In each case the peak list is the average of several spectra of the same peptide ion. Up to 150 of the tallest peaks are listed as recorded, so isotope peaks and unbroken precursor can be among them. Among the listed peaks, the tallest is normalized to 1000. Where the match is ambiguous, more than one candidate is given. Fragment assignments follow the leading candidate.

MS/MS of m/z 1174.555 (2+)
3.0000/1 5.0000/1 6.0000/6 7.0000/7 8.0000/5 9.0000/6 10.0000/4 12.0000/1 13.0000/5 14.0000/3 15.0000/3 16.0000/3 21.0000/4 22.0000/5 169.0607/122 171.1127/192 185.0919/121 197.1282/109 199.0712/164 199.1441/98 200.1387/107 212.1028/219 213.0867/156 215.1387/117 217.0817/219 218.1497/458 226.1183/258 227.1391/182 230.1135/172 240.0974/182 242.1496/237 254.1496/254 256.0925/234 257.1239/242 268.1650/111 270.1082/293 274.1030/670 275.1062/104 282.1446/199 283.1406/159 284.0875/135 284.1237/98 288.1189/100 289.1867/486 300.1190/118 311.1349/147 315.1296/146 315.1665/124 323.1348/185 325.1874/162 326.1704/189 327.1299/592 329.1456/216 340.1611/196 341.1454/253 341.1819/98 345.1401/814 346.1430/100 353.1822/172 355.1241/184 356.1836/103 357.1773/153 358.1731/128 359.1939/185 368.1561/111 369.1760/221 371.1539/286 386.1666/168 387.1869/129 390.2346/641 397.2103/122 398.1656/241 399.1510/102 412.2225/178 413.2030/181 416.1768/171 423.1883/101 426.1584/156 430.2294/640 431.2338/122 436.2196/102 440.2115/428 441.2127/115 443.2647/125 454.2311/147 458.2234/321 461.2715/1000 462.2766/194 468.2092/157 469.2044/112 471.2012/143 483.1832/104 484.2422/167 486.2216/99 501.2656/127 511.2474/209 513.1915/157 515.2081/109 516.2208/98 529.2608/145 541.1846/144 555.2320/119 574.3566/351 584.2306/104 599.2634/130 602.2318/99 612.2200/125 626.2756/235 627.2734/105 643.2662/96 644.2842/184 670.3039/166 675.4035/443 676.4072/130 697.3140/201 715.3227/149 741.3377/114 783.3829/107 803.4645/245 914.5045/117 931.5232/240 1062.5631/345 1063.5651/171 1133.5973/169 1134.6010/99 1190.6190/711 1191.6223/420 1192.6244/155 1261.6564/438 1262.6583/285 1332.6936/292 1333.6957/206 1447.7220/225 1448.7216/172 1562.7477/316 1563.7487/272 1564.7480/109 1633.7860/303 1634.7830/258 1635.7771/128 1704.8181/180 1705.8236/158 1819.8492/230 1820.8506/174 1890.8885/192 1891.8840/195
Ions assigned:
ion	m/z
y5	461.2715
b4	345.1401
y12	1190.6190
SEG internal	274.1030
y4	390.2346
a5	430.2294
b4-H2O	327.1299
y3	289.1867
y2	218.1497
y7	675.4035
y13	1261.6564
b5-H2O	440.2115
y12 iso1	1191.6223
y6	574.3566
y10	1062.5631
b5	458.2234
y16	1562.7477
y17	1633.7860
b3-H2O	270.1082
y14	1332.6936
y13 iso1	1262.6583
y16 iso1	1563.7487
y17 iso1	1634.7830
y8	803.4645
QQ internal	257.1239
y9	931.5232
GIA internal	242.1496
b7-H2O	626.2756
SEG-H2O internal	256.0925
y19	1819.8492
y15	1447.7220
QT-H2O internal	212.1028
SE internal	217.0817
ADAA internal	329.1456
b6-H2O	511.2474
y14 iso1	1333.6957
b8-H2O	697.3140
QQT-H2O internal	340.1611
y20 iso1	1891.8840
y5 iso1	462.2766
y20	1890.8885
GI internal	171.1127
b7	644.2842
y18	1704.8181
y19 iso1	1820.8506
QT internal	230.1135
y15 iso1	1448.7216
y10 iso1	1063.5651
y11	1133.5973
SE-H2O internal	199.0712
y18 iso1	1705.8236
y12 iso2	1192.6244
GIAD internal	357.1773
b8	715.3227
DAAG internal	315.1296
b6	529.2608
y7 iso1	676.4072
SEGI internal	387.1869
y17 iso2	1635.7771
QQT internal	358.1731
a6	501.2656
y5-H2O	443.2647
ATAA internal	315.1665
a5 iso1	431.2338
TI internal	215.1387
b5-H2O iso1	441.2127
y16 iso2	1564.7480
TI-H2O internal	197.1282
y2-H2O	200.1387
b7-H2O iso1	627.2734
SEG internal iso1	275.1062
b4 iso1	346.1430
b3	288.1189
y11 iso1	1134.6010
Peptide: ASEGIADAADDAAGAMQQTIATAAK - confident, 99%
Molecular formula: C95H158N28O39S
Monoisotopic mass: 2347.0962 Da
Explained intensity: 69%
Bonds covered: 21 of 24
Residues whose order the peaks leave open: A1-E3, A24-K25

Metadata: The biological material was derived from Escherichia coli. MS/MS fragmentation: HCD.